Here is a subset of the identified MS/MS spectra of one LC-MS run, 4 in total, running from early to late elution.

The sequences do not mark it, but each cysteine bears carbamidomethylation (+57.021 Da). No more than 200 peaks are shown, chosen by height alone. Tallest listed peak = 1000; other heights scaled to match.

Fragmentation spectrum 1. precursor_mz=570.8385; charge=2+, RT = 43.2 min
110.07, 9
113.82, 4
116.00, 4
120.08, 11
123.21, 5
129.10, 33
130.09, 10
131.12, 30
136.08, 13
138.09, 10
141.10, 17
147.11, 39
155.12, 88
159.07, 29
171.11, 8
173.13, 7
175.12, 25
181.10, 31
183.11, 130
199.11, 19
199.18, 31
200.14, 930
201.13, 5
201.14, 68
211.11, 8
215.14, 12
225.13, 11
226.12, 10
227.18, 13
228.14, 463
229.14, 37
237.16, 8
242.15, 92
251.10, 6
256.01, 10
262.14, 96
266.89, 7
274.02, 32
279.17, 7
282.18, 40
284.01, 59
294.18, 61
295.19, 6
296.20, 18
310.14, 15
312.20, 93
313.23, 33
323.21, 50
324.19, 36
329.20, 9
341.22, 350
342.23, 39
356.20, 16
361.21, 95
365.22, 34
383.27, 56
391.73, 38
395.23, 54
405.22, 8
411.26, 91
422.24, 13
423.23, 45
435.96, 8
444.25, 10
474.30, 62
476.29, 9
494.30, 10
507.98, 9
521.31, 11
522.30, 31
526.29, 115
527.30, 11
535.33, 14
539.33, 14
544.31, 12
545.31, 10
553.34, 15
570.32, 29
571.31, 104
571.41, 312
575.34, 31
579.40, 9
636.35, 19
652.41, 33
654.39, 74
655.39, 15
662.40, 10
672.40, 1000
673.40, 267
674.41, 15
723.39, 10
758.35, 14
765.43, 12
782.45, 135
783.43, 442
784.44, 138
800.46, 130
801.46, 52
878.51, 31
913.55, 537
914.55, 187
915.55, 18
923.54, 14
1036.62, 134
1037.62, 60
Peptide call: NLLQPTLVDK (99%)
Precursor error: +6.5 ppm
Peak annotations: 129.10 -> y1-H2O; 130.09 -> y1-NH3; 147.11 -> y1; 171.11 -> internal PT-CO; 181.10 -> internal PT-H2O; 199.11 -> internal PT; 199.18 -> internal LL-CO; 200.14 -> a2; 201.14 -> a2 iso1; 211.11 -> b2-NH3; 215.14 -> internal TL; 226.12 -> internal QP; 227.18 -> internal LL; 228.14 -> b2; 229.14 -> b2 iso1; 242.15 -> internal LQ; 262.14 -> y2; 279.17 -> y5-H2O++; 294.18 -> internal PTL-H2O; 295.19 -> internal PTL-H2O iso1; 312.20 -> internal PTL; 313.23 -> a3; 323.21 -> b3-H2O; 324.19 -> b3-NH3; 341.22 -> b3; 342.23 -> b3 iso1; 361.21 -> y3; 391.73 -> y7-H2O++; 411.26 -> internal PTLV; 474.30 -> y4; 526.29 -> internal PTLVD; 527.30 -> internal PTLVD iso1; 575.34 -> y5; 654.39 -> y6-H2O; 655.39 -> y6-H2O iso1; 672.40 -> y6; 673.40 -> y6 iso1; 674.41 -> y6 iso2; 782.45 -> y7-H2O; 783.43 -> y7-NH3; 784.44 -> y7-NH3 iso1; 800.46 -> y7; 801.46 -> y7 iso1; 913.55 -> y8; 914.55 -> y8 iso1; 915.55 -> y8 iso2

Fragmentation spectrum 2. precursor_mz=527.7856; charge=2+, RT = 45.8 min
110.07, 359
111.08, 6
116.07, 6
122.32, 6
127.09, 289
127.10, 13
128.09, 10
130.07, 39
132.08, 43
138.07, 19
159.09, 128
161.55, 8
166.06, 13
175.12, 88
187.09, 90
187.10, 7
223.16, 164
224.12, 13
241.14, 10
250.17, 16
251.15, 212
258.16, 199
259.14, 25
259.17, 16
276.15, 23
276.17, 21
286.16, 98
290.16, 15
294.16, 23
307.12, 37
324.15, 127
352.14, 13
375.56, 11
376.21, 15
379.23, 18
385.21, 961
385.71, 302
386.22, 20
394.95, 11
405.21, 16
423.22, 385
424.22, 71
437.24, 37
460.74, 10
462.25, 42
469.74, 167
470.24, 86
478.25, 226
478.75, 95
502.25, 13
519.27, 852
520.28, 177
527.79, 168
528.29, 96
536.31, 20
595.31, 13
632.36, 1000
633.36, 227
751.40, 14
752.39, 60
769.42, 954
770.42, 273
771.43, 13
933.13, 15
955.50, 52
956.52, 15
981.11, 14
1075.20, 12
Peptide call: VWHLGWTR (99%)
Precursor error: +5.5 ppm
Peak annotations: 110.07 -> imm. H; 111.08 -> imm. H iso1; 159.09 -> imm. W; 175.12 -> y1; 223.16 -> internal HL-CO; 251.15 -> internal HL; 258.16 -> a2; 259.14 -> y2-NH3; 259.17 -> a2 iso1; 276.17 -> y2; 286.16 -> b2; 324.15 -> internal WH; 376.21 -> y6-H2O++; 385.21 -> y6++; 385.71 -> y6++ iso1; 386.22 -> y6++ iso2; 405.21 -> b3-H2O; 423.22 -> b3; 424.22 -> b3 iso1; 437.24 -> internal WHL; 462.25 -> y3; 469.74 -> y7-NH3++; 470.24 -> y7-NH3++ iso1; 478.25 -> y7++; 478.75 -> y7++ iso1; 502.25 -> y4-NH3; 519.27 -> y4; 520.28 -> y4 iso1; 527.79 -> precursor++; 528.29 -> precursor++ iso1; 536.31 -> b4; 632.36 -> y5; 633.36 -> y5 iso1; 751.40 -> y6-H2O; 752.39 -> y6-NH3; 769.42 -> y6; 770.42 -> y6 iso1; 771.43 -> y6 iso2; 955.50 -> y7

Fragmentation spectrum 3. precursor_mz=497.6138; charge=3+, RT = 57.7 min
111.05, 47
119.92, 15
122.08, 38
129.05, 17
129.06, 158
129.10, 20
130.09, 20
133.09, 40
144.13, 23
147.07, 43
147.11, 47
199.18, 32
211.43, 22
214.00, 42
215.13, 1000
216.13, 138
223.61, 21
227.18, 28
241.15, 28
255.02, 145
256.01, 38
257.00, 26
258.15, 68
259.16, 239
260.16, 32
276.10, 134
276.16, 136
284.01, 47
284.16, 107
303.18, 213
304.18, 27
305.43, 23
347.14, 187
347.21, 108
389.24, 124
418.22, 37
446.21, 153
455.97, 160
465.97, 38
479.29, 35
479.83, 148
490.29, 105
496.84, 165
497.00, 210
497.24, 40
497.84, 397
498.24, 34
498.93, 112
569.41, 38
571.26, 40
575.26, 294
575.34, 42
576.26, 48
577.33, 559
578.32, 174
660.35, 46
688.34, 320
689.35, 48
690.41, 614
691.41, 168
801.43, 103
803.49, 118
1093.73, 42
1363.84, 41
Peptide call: M[Oxidation]QAVELLLSTLEK (99%)
Precursor error: +9.0 ppm
Peak annotations: 129.10 -> y1-H2O; 130.09 -> y1-NH3; 147.11 -> y1; 199.18 -> internal LL-CO; 227.18 -> internal LL; 258.15 -> y2-H2O; 276.10 -> b2; 276.16 -> y2; 347.14 -> b3; 389.24 -> y3; 418.22 -> a4; 446.21 -> b4; 490.29 -> y4; 575.26 -> b5; 576.26 -> b5 iso1; 577.33 -> y5; 578.32 -> y5 iso1; 660.35 -> a6; 688.34 -> b6; 690.41 -> y6; 691.41 -> y6 iso1; 801.43 -> b7; 803.49 -> y7

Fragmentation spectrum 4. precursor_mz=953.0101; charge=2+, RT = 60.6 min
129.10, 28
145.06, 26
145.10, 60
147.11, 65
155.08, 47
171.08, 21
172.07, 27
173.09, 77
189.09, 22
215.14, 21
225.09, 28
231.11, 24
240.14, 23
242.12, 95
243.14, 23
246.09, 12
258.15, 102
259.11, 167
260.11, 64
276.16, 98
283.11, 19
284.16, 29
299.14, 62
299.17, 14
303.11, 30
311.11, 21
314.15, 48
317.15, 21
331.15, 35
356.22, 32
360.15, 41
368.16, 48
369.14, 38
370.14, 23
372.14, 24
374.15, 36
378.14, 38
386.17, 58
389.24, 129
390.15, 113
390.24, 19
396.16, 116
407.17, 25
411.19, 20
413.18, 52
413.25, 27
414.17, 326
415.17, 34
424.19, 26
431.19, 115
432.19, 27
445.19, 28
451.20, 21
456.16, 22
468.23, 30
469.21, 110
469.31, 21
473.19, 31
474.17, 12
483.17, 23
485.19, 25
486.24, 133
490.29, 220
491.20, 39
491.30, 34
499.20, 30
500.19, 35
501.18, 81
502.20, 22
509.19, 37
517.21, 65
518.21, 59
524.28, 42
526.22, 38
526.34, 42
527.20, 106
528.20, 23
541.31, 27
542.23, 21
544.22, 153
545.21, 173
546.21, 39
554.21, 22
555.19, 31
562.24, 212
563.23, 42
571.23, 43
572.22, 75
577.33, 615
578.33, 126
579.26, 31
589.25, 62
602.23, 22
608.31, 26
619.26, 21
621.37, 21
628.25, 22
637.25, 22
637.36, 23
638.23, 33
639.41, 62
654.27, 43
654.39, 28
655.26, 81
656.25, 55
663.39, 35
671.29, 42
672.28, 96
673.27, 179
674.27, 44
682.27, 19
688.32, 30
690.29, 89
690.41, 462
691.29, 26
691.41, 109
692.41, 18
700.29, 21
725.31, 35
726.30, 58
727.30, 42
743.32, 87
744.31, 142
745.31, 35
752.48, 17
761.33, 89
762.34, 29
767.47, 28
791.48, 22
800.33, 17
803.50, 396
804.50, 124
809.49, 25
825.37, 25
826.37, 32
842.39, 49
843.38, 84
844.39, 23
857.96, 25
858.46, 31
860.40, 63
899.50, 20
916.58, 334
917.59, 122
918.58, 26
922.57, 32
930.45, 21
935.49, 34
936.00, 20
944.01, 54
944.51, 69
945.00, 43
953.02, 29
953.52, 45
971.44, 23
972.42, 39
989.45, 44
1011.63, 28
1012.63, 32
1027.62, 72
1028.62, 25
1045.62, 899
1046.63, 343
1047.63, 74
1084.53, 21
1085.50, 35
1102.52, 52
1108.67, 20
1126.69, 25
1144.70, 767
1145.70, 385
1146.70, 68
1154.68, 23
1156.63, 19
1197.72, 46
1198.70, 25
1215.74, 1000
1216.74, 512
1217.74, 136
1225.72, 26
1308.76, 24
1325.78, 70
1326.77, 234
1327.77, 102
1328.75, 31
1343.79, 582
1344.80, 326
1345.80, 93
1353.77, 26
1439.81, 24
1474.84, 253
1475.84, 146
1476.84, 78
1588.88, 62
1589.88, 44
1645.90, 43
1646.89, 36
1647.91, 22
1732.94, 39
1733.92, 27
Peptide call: ATSGNMQAVELLLSTLEK (99%)
Precursor error: +6.9 ppm
Peak annotations: 129.10 -> y1-H2O; 145.06 -> internal SG; 145.10 -> a2; 147.11 -> y1; 155.08 -> b2-H2O; 171.08 -> internal TS-H2O; 172.07 -> internal GN; 173.09 -> b2; 189.09 -> internal TS; 215.14 -> internal TL; 242.12 -> b3-H2O; 243.14 -> internal EL; 246.09 -> internal NM; 258.15 -> y2-H2O; 259.11 -> internal SGN; 260.11 -> internal MQ; 276.16 -> y2; 299.14 -> b4-H2O; 303.11 -> internal GNM; 317.15 -> b4; 331.15 -> internal MQA; 356.22 -> internal ELL; 360.15 -> internal TSGN; 374.15 -> internal NMQ; 389.24 -> y3; 390.15 -> internal SGNM; 390.24 -> y3 iso1; 413.18 -> b5-H2O; 413.25 -> internal AVEL; 414.17 -> b5-NH3; 415.17 -> b5-NH3 iso1; 431.19 -> b5; 432.19 -> b5 iso1; 445.19 -> internal NMQA; 469.31 -> internal ELLL; 490.29 -> y4; 491.30 -> y4 iso1; 544.22 -> b6-H2O; 545.21 -> b6-NH3; 546.21 -> b6-NH3 iso1; 562.24 -> b6; 563.23 -> b6 iso1; 577.33 -> y5; 578.33 -> y5 iso1; 663.39 -> y12-H2O++; 672.28 -> b7-H2O; 673.27 -> b7-NH3; 674.27 -> b7-NH3 iso1; 690.29 -> b7; 690.41 -> y6; 691.29 -> b7 iso1; 691.41 -> y6 iso1; 692.41 -> y6 iso2; 743.32 -> b8-H2O; 744.31 -> b8-NH3; 745.31 -> b8-NH3 iso1; 761.33 -> b8; 762.34 -> b8 iso1; 803.50 -> y7; 804.50 -> y7 iso1; 842.39 -> b9-H2O; 843.38 -> b9-NH3; 844.39 -> b9-NH3 iso1; 857.96 -> y16-H2O++; 858.46 -> y16-NH3++; 860.40 -> b9; 916.58 -> y8; 917.59 -> y8 iso1; 918.58 -> y8 iso2; 944.01 -> precursor-H2O++; 944.51 -> precursor-NH3++; 945.00 -> precursor-NH3++ iso1; 953.02 -> precursor++; 953.52 -> precursor++ iso1; 971.44 -> b10-H2O; 972.42 -> b10-NH3; 989.45 -> b10; 1045.62 -> y9; 1046.63 -> y9 iso1; 1047.63 -> y9 iso2; 1084.53 -> b11-H2O; 1085.50 -> b11-NH3; 1126.69 -> y10-H2O; 1144.70 -> y10; 1145.70 -> y10 iso1; 1146.70 -> y10 iso2; 1197.72 -> y11-H2O; 1198.70 -> y11-NH3; 1215.74 -> y11; 1216.74 -> y11 iso1; 1217.74 -> y11 iso2; 1325.78 -> y12-H2O; 1326.77 -> y12-NH3; 1327.77 -> y12-NH3 iso1; 1343.79 -> y12; 1344.80 -> y12 iso1; 1345.80 -> y12 iso2; 1474.84 -> y13; 1475.84 -> y13 iso1; 1476.84 -> y13 iso2; 1588.88 -> y14; 1589.88 -> y14 iso1; 1645.90 -> y15; 1646.89 -> y15 iso1; 1647.91 -> y15 iso2; 1732.94 -> y16

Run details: Species: Homo sapiens. Fragmentation method: HCD.